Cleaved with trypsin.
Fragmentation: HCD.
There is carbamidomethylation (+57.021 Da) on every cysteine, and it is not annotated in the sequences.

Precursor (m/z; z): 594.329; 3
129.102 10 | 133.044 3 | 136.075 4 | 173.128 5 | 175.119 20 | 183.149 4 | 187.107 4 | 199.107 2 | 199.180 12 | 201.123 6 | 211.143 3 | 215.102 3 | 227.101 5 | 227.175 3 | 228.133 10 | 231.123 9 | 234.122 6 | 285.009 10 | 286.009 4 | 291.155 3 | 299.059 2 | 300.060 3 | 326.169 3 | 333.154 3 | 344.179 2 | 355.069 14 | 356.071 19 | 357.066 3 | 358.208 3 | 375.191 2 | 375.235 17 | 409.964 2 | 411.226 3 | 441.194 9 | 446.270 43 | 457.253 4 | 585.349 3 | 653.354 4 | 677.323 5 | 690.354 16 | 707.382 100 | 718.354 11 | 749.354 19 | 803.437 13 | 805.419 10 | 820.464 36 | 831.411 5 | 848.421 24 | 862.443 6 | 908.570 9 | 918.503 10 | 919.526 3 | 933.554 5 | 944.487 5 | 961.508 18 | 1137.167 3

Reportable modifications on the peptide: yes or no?
Yes, modified as follows: carbamylation on the N-terminus.

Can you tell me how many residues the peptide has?
15 residues long.

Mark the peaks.
173.128,int(SL-28)
175.119,y1
187.107,int(VD-28)
199.107,int(PE-28)
199.180,int(LI-28)
201.123,int(SL)
215.102,int(VD)
227.101,int(PE)
227.175,int(LI)
228.133,int(IN)
291.155,b2-18
326.169,int(PEV)
333.154,int(NFA)
358.208,y3-17
375.235,y3
441.194,int(PEVD)
446.270,y4
690.354,y6-17
707.382,y6
749.354,b6
803.437,y7-17
820.464,y7
848.421,b7
933.554,y8
944.487,b8-17
961.508,b8

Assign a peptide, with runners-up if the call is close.
* [+43.0058]-KHPEVDVLINFASLR (0.99)